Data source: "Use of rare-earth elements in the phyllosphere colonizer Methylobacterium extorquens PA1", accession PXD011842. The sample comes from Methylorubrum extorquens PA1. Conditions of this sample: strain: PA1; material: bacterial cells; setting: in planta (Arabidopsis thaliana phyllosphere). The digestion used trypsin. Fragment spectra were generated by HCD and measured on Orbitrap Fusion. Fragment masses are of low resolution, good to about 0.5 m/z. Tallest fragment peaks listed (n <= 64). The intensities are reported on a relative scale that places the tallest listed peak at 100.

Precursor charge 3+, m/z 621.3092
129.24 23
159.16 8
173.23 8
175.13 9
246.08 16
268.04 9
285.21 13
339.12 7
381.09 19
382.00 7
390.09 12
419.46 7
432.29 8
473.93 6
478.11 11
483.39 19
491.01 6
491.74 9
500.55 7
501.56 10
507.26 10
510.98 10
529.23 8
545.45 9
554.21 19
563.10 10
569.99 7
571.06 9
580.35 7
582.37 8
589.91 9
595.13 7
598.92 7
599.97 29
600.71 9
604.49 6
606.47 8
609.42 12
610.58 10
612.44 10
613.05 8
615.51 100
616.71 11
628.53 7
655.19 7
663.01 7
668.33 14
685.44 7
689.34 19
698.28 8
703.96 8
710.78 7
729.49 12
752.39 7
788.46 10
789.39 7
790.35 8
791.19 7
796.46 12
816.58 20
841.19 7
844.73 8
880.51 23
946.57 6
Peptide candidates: {"QRPGDNKWSM[Oxidation]TIWAR": "99%"}
Theoretical neutral mass: 1860.9053 Da | Cleavages seen: 9 of 14 | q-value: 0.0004 | Measured neutral mass: 1860.906 Da | Stretches of unproven order: Q1-R2, P3-D5, S9-T11
Explained peaks:
615.51,precursor-H2O^3
599.97,b10-H2O^2
880.51,y7
554.21,b5
246.08,y2
668.33,b6
285.21,b2
796.46,b7
491.74,b8^2
175.13,y1
545.45,y4
844.73,b14^2
159.16,immonium W
432.29,y3